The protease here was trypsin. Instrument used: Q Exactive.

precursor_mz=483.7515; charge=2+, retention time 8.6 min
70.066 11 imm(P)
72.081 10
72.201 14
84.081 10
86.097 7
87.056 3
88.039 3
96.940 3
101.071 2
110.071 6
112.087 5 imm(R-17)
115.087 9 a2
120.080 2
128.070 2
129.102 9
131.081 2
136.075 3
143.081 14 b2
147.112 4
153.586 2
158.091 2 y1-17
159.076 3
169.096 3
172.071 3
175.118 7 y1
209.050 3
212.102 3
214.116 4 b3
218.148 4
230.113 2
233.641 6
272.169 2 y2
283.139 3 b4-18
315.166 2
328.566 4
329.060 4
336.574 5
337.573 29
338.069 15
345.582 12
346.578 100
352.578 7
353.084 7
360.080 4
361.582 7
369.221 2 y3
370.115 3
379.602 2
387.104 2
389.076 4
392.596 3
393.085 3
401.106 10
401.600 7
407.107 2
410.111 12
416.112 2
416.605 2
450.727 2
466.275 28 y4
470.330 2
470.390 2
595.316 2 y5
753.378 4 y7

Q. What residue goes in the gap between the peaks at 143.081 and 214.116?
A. The distance between the peaks is 71.035, which fits the residue mass of alanine (A), 71.037.

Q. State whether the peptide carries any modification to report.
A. None.

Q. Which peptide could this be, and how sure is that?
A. AAASAEPPPR, near certain

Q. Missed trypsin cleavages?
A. No missed sites.